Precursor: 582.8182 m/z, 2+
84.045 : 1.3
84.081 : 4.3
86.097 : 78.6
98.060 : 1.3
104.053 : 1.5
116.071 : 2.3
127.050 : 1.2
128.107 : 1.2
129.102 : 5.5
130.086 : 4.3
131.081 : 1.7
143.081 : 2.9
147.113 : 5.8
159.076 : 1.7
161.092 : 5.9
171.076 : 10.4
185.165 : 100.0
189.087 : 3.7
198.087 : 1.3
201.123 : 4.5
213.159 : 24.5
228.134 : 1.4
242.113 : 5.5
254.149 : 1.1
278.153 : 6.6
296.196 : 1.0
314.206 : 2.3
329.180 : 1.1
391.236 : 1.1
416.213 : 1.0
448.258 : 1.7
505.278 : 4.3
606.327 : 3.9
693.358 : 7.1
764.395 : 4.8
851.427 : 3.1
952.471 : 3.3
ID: LVTSASTGGIMK, 99%
Mods: none
Formula: C49H89N13O17S
Mass error: -0.1 ppm
Matched intensity: 94%
Cleavages seen: 10 of 11
Organism: Priestia megaterium
Labelled peaks: {"y1": 147.113, "y2": 278.153, "y3": 391.236, "y4": 448.258, "y5": 505.278, "y6": 606.327, "y7": 693.358, "y8": 764.395, "y9": 851.427, "y10": 952.471, "b2": 213.159, "b3": 314.206, "y1-18": 129.102, "y1-17": 130.086, "b3-18": 296.196, "a2": 185.165, "internal-SA-28": 131.081, "internal-SA": 159.076, "internal-TS-28": 161.092, "internal-TS-18": 171.076, "internal-TS": 189.087, "internal-VT": 201.123, "internal-GGI": 228.134, "internal-TGGI": 329.180, "K-17 immonium": 84.081, "L/I immonium": 86.097, "M immonium": 104.053}

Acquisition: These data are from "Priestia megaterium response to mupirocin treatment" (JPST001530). Sample from Priestia megaterium NBRC 15308 = ATCC 14581. Proteins were cut into peptides with trypsin. Spectrometer: Q Exactive.